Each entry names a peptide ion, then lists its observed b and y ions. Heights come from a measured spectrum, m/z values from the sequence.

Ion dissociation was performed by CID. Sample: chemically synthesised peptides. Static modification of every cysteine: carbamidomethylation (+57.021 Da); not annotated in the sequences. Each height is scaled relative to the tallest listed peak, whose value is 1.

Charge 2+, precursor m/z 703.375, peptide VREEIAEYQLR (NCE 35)
256.1768 (0.08) b2+
288.2030 (0.04) y2+
314.1767 (0.02) b5++
385.2194 (0.09) b3+
414.2165 (0.01) b7++
416.2616 (0.04) y3+
495.7482 (0.02) b8++
511.2693 (0.04) y8++
514.2620 (0.31) b4+
579.3250 (0.98) y4+
616.3195 (0.01) b10++
627.3461 (0.19) b5+
653.8411 (0.10) y10++
698.3832 (0.06) b6+
708.3675 (0.04) y5+
779.4046 (0.55) y6+
827.4258 (1.00) b7+
892.4887 (0.60) y7+
990.4891 (0.17) b8+
1021.5313 (0.27) y8+
1118.5476 (0.37) b9+
1150.5739 (0.61) y9+
1231.6317 (0.28) b10+

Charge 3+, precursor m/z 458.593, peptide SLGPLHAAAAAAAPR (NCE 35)
175.1190 (0.01) y1+
201.1234 (0.08) b2+
207.6266 (0.01) y4++
243.1452 (0.06) y5++
258.1448 (0.01) b3+
272.1717 (0.06) y2+
278.6637 (0.05) y6++
303.1739 (0.01) b6++
314.1823 (0.03) y7++
343.2088 (0.24) y3+
355.1976 (0.01) b4+
374.2110 (0.04) b8++
385.2194 (0.01) y9++
409.7296 (0.07) b9++
414.2459 (0.41) y4+
445.2481 (0.29) b10++
453.7488 (0.01) y10++
468.2816 (0.01) b5+
480.7667 (0.33) b11++
485.2831 (0.19) y5+
510.2909 (0.01) y11++
516.2853 (0.23) b12++
551.8038 (0.05) b13++
556.3202 (0.04) y6+
558.8173 (0.06) y12++
587.3280 (1.00) y13++
600.3302 (0.01) b14++
605.3406 (0.01) b6+
627.3573 (0.04) y7+
676.3777 (0.01) b7+
698.3944 (0.01) y8+
747.4148 (0.03) b8+
769.4315 (0.01) y9+
818.4519 (0.06) b9+
889.4890 (0.05) b10+
960.5261 (0.01) b11+

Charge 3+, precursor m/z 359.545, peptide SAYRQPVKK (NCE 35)
138.1075 (0.01) y2++
147.1128 (0.04) y1+
159.0764 (0.16) b2+
236.1681 (0.04) y4++
239.6241 (0.01) b4++
275.2078 (0.02) y2+
300.1974 (0.01) y5++
303.6534 (0.06) b5++
322.1397 (0.01) b3+
352.1797 (0.02) b6++
374.2762 (0.02) y3+
378.2480 (0.06) y6++
401.7140 (0.02) b7++
459.7796 (1.00) y7++
465.7614 (0.01) b8++
471.3289 (0.11) y4+
478.2408 (0.01) b4+
495.2982 (0.13) y8++
599.3875 (0.01) y5+
606.2994 (0.04) b5+
703.3522 (0.01) b6+
755.4886 (0.01) y6+
802.4206 (0.01) b7+

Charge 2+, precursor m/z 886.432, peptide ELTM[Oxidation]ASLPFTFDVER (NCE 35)
304.1616 (0.01) y2+
344.1816 (0.01) b3+
403.2299 (0.01) y3+
457.2243 (0.01) y7++
491.2170 (0.01) b4+
518.2569 (0.05) y4+
562.2542 (0.03) b5+
562.2928 (0.03) y9++
641.3273 (0.01) y11++
649.2861 (0.02) b6+
665.3253 (0.04) y5+
714.8450 (0.02) y12++
762.3702 (0.12) b7+
765.3689 (0.11) y13++
766.3730 (0.06) y6+
821.9109 (0.01) y14++
859.4230 (0.01) b8+
913.4414 (0.02) y7+
1006.4914 (0.01) b9+
1010.4942 (1.00) y8+
1107.5391 (0.01) b10+
1123.5782 (0.13) y9+
1210.6102 (0.14) y10+
1254.6075 (0.01) b11+
1281.6473 (0.06) y11+
1369.6344 (0.01) b12+
1428.6827 (0.01) y12+
1468.7029 (0.01) b13+
1529.7305 (0.01) y13+
1597.7455 (0.01) b14+
1642.8146 (0.01) y14+

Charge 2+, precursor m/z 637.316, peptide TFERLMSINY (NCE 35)
182.0812 (0.05) y1+
249.1234 (0.05) b2+
296.1241 (0.46) y2+
324.1792 (0.02) b5++
378.1660 (0.02) b3+
409.2082 (0.08) y3+
433.2155 (0.06) b7++
489.7575 (0.07) b8++
496.2402 (0.40) y4+
513.2579 (0.03) y8++
534.2671 (0.09) b4+
546.7789 (0.84) b9++
586.7921 (0.08) y9++
647.3511 (0.08) b5+
740.3647 (0.07) y6+
778.3916 (1.00) b6+
865.4236 (0.20) b7+
896.4658 (0.05) y7+
978.5077 (0.74) b8+
1025.5084 (0.11) y8+
1092.5507 (0.18) b9+
1172.5769 (0.01) y9+

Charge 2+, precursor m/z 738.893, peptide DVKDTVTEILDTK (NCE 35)
215.1026 (0.01) b2+
248.1605 (0.17) y2+
329.6740 (0.01) b6++
343.1976 (0.04) b3+
363.1874 (0.08) y3+
380.1978 (0.02) b7++
410.2266 (0.01) y7++
458.2245 (0.12) b4+
476.2715 (0.10) y4+
501.2611 (0.02) b9++
510.2846 (0.02) y9++
559.2722 (0.06) b5+
589.3555 (0.16) y5+
615.3167 (0.03) b11++
631.8455 (1.00) y11++
658.3406 (0.13) b6+
665.8405 (0.07) b12++
681.3798 (0.51) y12++
718.3981 (0.14) y6+
759.3883 (0.02) b7+
819.4458 (0.34) y7+
888.4309 (0.12) b8+
918.5142 (0.16) y8+
1001.5150 (0.08) b9+
1019.5619 (0.30) y9+
1114.5990 (0.14) b10+
1134.5889 (0.53) y10+
1229.6260 (0.35) b11+
1262.6838 (0.05) y11+
1330.6737 (0.03) b12+

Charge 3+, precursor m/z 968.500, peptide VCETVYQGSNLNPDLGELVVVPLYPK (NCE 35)
389.1489 (0.02) b3+
407.2289 (0.11) y3+
408.2549 (0.02) y7++
490.1966 (0.02) b4+
514.3312 (0.01) y9++
520.3130 (0.01) y4+
589.2650 (0.17) b5+
607.3632 (0.02) y11++
617.3657 (0.91) y5+
716.4341 (0.65) y6+
721.4187 (0.02) y13++
752.3284 (0.09) b6+
769.9451 (0.32) y14++
815.5026 (1.00) y7+
826.9666 (0.08) y15++
880.3869 (0.22) b7+
883.5085 (0.11) y16++
914.5710 (0.59) y8+
940.5300 (0.07) y17++
984.0460 (0.02) y18++
1012.5568 (0.06) y19++
1024.4404 (0.07) b9+
1027.6550 (0.23) y9+
1138.4834 (0.07) b10+
1156.6976 (0.04) y10+
1213.7191 (0.13) y11+
1251.5674 (0.19) b11+
1258.1758 (0.02) y23++
1322.6970 (0.03) y24++
1326.8031 (0.01) y12+
1365.6104 (0.41) b12+
1402.7124 (0.03) y25++
1441.8301 (0.01) y13+
1462.6631 (0.02) b13+
1538.8828 (0.04) y14+
1577.6901 (0.03) b14+
1652.9258 (0.01) y15+
1747.7955 (0.02) b16+
1766.0099 (0.01) y16+
1876.8381 (0.01) b17+
1989.9222 (0.01) b18+

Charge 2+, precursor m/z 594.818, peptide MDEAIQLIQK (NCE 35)
247.0747 (0.21) b2+
275.1714 (0.14) y2+
315.2027 (0.04) y5++
376.1173 (0.24) b3+
388.2554 (0.37) y3+
407.2633 (0.07) y7++
447.1544 (0.40) b4+
471.7846 (0.11) y8++
501.3395 (0.56) y4+
529.2980 (0.25) y9++
560.2385 (0.69) b5+
629.3981 (1.00) y5+
688.2971 (0.25) b6+
742.4822 (0.54) y6+
801.3811 (0.28) b7+
813.5193 (0.41) y7+
914.4652 (0.35) b8+
942.5618 (0.34) y8+
1042.5238 (0.46) b9+
1057.5887 (0.16) y9+

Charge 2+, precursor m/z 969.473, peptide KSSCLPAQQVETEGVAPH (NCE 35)
303.1663 (0.01) b3+
324.1666 (0.11) y3+
423.2350 (0.02) y4+
463.1969 (0.02) b4+
480.2565 (0.16) y5+
550.2819 (0.01) b10++
576.2810 (0.29) b5+
609.2991 (0.06) y6+
633.3097 (0.01) y12++
665.3270 (0.01) b12++
673.3338 (0.05) b6+
681.8361 (0.08) y13++
710.3468 (0.18) y7+
738.3781 (0.03) y14++
744.3709 (0.10) b7+
758.3590 (0.03) b14++
807.8932 (0.01) b15++
818.3934 (0.01) y15++
839.3893 (0.19) y8+
843.4118 (0.05) b16++
861.9094 (0.02) y16++
872.4294 (0.15) b8+
891.9382 (0.03) b17++
905.4254 (0.08) y17++
938.4578 (0.21) y9+
1000.4880 (0.09) b9+
1066.5164 (0.11) y10+
1099.5564 (0.17) b10+
1194.5750 (0.06) y11+
1228.5990 (0.19) b11+
1265.6121 (0.06) y12+
1329.6467 (0.06) b12+
1362.6648 (1.00) y13+
1458.6893 (0.22) b13+
1475.7489 (0.07) y14+
1515.7108 (0.03) b14+
1614.7792 (0.42) b15+
1635.7795 (0.02) y15+
1685.8163 (0.95) b16+
1722.8115 (0.02) y16+
1782.8690 (0.01) b17+
1809.8436 (0.02) y17+

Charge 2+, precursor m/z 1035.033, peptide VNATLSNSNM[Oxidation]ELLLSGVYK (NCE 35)
310.1761 (0.07) y2+
386.2034 (0.05) b4+
409.2445 (0.04) y3+
466.2660 (0.28) y4+
499.2875 (0.12) b5+
553.2980 (0.63) y5+
586.3195 (0.02) b6+
666.3821 (0.61) y6+
685.3552 (0.12) y12++
700.3624 (0.09) b7+
779.4662 (0.53) y7+
787.3945 (0.06) b8+
842.4348 (0.11) y15++
892.5502 (0.37) y8+
892.9586 (0.37) y16++
901.4374 (0.13) b9+
928.4771 (0.20) y17++
985.4986 (0.16) y18++
1021.5928 (0.15) y9+
1048.4728 (0.04) b10+
1168.6282 (0.19) y10+
1177.5154 (0.11) b11+
1282.6711 (0.20) y11+
1290.5995 (0.11) b12+
1369.7031 (0.29) y12+
1403.6835 (0.39) b13+
1483.7461 (0.48) y13+
1516.7676 (0.36) b14+
1570.7781 (1.00) y14+
1603.7996 (0.09) b15+
1683.8622 (0.26) y15+
1759.8895 (0.18) b17+
1784.9099 (0.03) y16+
1922.9528 (0.01) b18+

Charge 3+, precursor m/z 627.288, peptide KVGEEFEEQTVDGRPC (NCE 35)
179.0485 (0.02) y1+
228.1707 (0.01) b2+
245.1156 (0.01) y4++
272.1423 (0.01) b5++
276.1013 (0.05) y2+
285.1921 (0.01) b3+
302.6290 (0.01) y5++
352.1632 (0.07) y6++
402.6871 (0.04) y7++
410.1978 (0.01) b7++
414.2347 (0.04) b4+
432.2024 (0.03) y3+
466.7164 (0.02) y8++
474.7191 (0.02) b8++
489.2238 (0.05) y4+
531.2377 (0.02) y9++
538.7484 (0.14) b9++
543.2773 (0.04) b5+
589.2722 (0.27) b10++
595.7590 (0.05) y10++
604.2508 (1.00) y5+
638.8064 (0.17) b11++
669.2932 (0.02) y11++
690.3457 (0.04) b6+
696.3199 (0.03) b12++
703.3192 (0.26) y6+
798.3358 (0.01) y13++
802.8812 (0.22) b14++
804.3669 (0.12) y7+
819.3883 (0.06) b7+
826.8465 (0.02) y14++
851.4076 (0.07) b15++
876.3807 (0.04) y15++
932.4254 (0.01) y8+
948.4309 (0.06) b8+
1061.4680 (0.01) y9+
1076.4895 (0.07) b9+
1177.5371 (0.03) b10+
1276.6056 (0.01) b11+
1391.6326 (0.01) b12+